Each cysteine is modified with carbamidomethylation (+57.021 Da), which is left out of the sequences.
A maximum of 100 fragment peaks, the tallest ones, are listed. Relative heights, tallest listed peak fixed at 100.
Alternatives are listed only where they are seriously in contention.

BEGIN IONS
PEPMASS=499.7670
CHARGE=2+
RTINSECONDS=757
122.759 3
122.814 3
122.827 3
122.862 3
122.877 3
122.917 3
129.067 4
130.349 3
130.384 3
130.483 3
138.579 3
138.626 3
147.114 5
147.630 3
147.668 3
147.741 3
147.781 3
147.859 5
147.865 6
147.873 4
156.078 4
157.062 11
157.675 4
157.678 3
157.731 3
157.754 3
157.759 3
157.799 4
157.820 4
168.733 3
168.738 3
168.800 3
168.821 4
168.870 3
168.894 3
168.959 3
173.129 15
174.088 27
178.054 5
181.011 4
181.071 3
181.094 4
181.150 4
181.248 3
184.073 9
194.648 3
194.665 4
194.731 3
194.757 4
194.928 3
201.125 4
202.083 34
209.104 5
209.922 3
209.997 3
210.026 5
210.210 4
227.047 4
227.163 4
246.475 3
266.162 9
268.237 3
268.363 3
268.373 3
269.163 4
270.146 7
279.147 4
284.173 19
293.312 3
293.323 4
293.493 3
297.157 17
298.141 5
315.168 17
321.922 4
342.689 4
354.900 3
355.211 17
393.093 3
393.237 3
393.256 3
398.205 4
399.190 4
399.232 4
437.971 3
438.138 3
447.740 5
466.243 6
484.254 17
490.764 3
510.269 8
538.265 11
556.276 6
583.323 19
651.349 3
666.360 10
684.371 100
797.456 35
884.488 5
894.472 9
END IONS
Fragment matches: {"y1": 147.114, "int. SI-28": 173.129, "a2": 174.088, "b2-18": 184.073, "int. SI": 201.125, "b2": 202.083, "int. AH": 209.104, "y2-18": 266.162, "y2": 284.173, "b3-18": 297.157, "b3-17": 298.141, "b3": 315.168, "y6^2+": 342.689, "y3": 355.211, "b4-18": 398.205, "b4-17": 399.190, "y7^2+": 399.232, "y4-18": 466.243, "y4": 484.254, "precursor-18^2+": 490.764, "y5": 583.323, "y6-18": 666.360, "y6": 684.371, "y7": 797.456, "y8": 884.488}
Matches:
- NSITVEAHK - firm, 99%
Modifications: none
Chemical formula: C42H71N13O15
Calculated mass: 997.5193 Da
Error: +0.2 ppm
Bond coverage: 8 of 8
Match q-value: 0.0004
Protein: Large ribosomal subunit protein uL15 (rplO, Q1Q158)
Residues: 119-127
Precursor neutral mass: 997.519 Da

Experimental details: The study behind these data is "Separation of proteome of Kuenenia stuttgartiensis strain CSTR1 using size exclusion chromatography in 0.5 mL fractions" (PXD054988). Biological source: Candidatus Kuenenia stuttgartensis. Enzymatic digestion was performed using trypsin. The peptide ions were fragmented by HCD; the mass spectrometer was Orbitrap Fusion.